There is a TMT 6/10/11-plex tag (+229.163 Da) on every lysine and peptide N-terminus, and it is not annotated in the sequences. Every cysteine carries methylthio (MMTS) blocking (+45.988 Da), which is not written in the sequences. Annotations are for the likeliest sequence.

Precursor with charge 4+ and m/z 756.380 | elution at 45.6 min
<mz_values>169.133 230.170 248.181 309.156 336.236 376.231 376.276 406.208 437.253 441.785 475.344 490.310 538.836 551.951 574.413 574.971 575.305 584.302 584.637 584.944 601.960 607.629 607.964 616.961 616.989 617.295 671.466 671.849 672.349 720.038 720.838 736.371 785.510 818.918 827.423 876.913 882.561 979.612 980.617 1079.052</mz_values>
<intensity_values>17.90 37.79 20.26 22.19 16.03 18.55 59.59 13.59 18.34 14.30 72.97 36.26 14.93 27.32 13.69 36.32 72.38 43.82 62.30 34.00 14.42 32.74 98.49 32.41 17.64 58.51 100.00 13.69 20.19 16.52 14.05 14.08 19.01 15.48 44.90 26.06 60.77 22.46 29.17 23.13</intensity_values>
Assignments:
* 230.170 = whole tag
* 309.156 = int. PPN
* 336.236 = y4^2
* 376.276 = y1
* 406.208 = int. PPPN
* 437.253 = b6^2
* 441.785 = y6^2
* 475.344 = y2
* 490.310 = y7^2
* 538.836 = y8^2
* 574.413 = y3
* 671.466 = y4
* 671.849 = b10-H3PO4^2
* 672.349 = b10-H3PO4^2 isotope
* 720.838 = b10^2
* 736.371 = b11-H3PO4^2
* 785.510 = y5
* 882.561 = y6
* 979.612 = y7
Putative IDs:
- TGIRTDS[Phospho]REDEIS[Phospho]PPPPNPVVK, probability 80%
- T[Phospho]GIRTDSREDEIS[Phospho]PPPPNPVVK, probability 15%
The site of the modification is ambiguous.
Protein match: cAMP-dependent protein kinase type I-alpha regulatory subunit (Prkar1a, Q9DBC7); Protein positions: 71-92; Protein's organism: Mus musculus

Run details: Taxonomy: Mus musculus. Conditions of this sample: strain: C57BL/6J; material: quadriceps muscle; extract: TiO2 phosphopeptide enrichment (acetyl-lysine flow-through); sex: male; mixed groups: young, aged, aged + Corylin, pooled reference. Proteins were digested with trypsin. Instrument = Orbitrap Fusion Lumos.